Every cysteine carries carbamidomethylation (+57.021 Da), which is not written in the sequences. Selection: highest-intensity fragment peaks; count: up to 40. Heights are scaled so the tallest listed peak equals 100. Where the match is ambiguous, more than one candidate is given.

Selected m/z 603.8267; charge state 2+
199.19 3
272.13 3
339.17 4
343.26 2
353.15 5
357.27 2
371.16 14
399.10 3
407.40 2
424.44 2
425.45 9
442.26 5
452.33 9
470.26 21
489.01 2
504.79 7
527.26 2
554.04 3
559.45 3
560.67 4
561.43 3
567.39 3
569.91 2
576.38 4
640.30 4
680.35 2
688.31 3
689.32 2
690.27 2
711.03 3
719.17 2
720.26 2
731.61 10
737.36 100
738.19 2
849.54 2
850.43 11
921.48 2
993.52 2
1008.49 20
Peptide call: LVGSLSGAYSPR (very likely)
Modified residues: none
Calculated mass: 1205.6404 Da
Precursor error: -1.3 ppm
Explained intensity: 57%
Bonds covered: 3 of 11
Protein: UDP-N-acetylglucosamine transferase subunit ALG14 (Alg14, Q6AY85)
Location: 55-66
Precursor neutral mass: 1205.639 Da
Order not shown by the fragments: L1-S4, S6-S10, P11-R12
Fragment annotation: y7 (737.36); b5 (470.26); y8 (850.43); b5-H2O (452.33); a5 (442.26); b4-H2O (339.17); y5-NH3 (576.38); y2 (272.13); y7 isotope (738.19); b4 (357.27); y7-NH3 (720.26)

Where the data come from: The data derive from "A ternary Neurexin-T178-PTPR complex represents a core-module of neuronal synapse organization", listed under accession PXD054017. The study covers Mus musculus and Rattus norvegicus. Experimental condition: material: brain membrane fraction; treatment: affinity purification with anti-NRX1A; method: Orbitrap Elite, CID top10. Digestion was done with trypsin. Note that fragmentation was by CID. Fragment m/z values are accurate only to about 0.5.